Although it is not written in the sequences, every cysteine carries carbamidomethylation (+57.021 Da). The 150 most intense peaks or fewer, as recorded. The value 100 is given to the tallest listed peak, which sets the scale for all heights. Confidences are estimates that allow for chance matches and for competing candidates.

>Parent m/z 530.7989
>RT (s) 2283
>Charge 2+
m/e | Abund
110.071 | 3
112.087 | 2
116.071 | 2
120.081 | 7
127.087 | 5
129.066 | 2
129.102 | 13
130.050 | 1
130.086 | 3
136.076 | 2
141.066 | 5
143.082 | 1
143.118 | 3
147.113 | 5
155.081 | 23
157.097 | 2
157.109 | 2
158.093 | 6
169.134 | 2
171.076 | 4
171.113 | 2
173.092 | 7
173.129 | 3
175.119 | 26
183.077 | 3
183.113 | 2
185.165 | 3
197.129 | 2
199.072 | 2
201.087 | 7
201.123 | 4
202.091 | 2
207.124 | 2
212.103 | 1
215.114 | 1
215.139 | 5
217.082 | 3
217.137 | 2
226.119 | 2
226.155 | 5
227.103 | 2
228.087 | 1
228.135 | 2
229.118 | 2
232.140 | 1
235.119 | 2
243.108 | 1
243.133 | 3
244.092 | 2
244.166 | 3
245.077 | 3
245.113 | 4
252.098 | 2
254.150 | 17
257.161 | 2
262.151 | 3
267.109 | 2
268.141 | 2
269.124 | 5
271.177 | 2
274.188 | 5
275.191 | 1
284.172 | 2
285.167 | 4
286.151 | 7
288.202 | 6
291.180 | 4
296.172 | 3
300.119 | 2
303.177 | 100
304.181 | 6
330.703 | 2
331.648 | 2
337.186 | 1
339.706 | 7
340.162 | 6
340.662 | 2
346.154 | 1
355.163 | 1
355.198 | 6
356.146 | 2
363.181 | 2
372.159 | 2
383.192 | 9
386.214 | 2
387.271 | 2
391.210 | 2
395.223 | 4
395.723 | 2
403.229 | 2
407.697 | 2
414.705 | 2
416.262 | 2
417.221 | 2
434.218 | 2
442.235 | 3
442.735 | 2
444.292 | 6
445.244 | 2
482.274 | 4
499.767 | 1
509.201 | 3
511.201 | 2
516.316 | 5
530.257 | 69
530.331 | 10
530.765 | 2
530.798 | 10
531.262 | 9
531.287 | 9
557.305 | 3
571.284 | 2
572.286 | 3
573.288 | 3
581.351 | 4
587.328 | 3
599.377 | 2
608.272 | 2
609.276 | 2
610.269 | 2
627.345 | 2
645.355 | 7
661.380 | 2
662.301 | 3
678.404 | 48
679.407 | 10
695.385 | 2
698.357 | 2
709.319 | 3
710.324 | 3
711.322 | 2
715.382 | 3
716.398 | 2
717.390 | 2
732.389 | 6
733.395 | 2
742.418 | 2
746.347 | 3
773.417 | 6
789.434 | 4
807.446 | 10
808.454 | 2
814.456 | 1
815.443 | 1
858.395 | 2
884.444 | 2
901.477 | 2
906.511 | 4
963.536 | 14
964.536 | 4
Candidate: PGVEPHGVLR [very high]
Mods: none | Formula: C47H77N15O13 | Error: +0.7 ppm | From protein: Filamin-C (FLNC, Q14315) | Protein's organism: Homo sapiens | Observed mass: 1059.583 Da
Annotation:
imm(H): 110.071
imm(R-NH3): 112.087
a2: 127.087
b2: 155.081
y1-H2O: 157.109
y1-NH3: 158.093
y1: 175.119
a3: 226.155
b3: 254.150
y2-NH3: 271.177
y2: 288.202
y5++: 291.180
y6++: 339.706
a4: 355.198
b4: 383.192
y3: 387.271
internal PHGV: 391.210
y7-H2O++: 395.223
y7-H2O++ 13C: 395.723
y4: 444.292
y8-NH3++: 445.244
y9++: 482.274
parent++: 530.798
y5: 581.351
y6-NH3: 661.380
y6: 678.404
y6 13C: 679.407
y7-H2O: 789.434
y7: 807.446
y7 13C: 808.454
y8: 906.511
y9: 963.536
y9 13C: 964.536

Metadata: The sample originates from Homo sapiens. Sample details: clinical group: histologically normal; time: adult; material: urinary bladder; extract: SDS-PAGE gel protein fractionation; method: gel fractionation, LTQ Orbitrap Elite; fraction: 03. Precursor fragmentation: HCD.